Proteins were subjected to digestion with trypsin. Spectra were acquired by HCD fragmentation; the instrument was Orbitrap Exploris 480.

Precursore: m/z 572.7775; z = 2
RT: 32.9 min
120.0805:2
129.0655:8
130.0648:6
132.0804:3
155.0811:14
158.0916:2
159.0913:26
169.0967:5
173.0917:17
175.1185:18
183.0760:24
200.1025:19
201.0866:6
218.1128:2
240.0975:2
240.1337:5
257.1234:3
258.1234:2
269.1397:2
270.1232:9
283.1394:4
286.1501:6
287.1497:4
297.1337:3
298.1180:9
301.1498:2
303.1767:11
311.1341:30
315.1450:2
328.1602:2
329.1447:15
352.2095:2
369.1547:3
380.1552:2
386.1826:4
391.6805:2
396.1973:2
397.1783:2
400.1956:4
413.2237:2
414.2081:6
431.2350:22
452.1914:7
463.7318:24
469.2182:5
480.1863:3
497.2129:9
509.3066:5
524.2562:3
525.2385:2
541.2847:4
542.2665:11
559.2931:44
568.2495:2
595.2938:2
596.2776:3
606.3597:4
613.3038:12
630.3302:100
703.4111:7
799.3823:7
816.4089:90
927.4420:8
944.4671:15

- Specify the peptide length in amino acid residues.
  9 residues.

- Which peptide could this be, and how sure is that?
  EAQWAQQQR
Reliability: 0.99

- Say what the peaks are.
  y1-17 = 158.0916 | W immonium = 159.0913 | a2 = 173.0917 | y1 = 175.1185 | b2-18 = 183.0760 | internal AQ = 200.1025 | b2 = 201.0866 | internal QQ = 257.1234 | internal WA = 258.1234 | y2-17 = 286.1501 | internal QW-28 = 287.1497 | a3 = 301.1498 | y2 = 303.1767 | b3-18 = 311.1341 | internal QW = 315.1450 | internal AQQ = 328.1602 | b3 = 329.1447 | internal AQW = 386.1826 | y6-17^2 = 400.1956 | y3-18 = 413.2237 | y3-17 = 414.2081 | y3 = 431.2350 | b4-18 = 497.2129 | y4-18 = 541.2847 | y4-17 = 542.2665 | y4 = 559.2931 | b5-18 = 568.2495 | y5-17 = 613.3038 | y5 = 630.3302 | y6-17 = 799.3823 | y6 = 816.4089 | y7-17 = 927.4420 | y7 = 944.4671

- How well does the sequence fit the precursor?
  The mass error is -1.5 ppm, as the calculated m/z is 572.7783.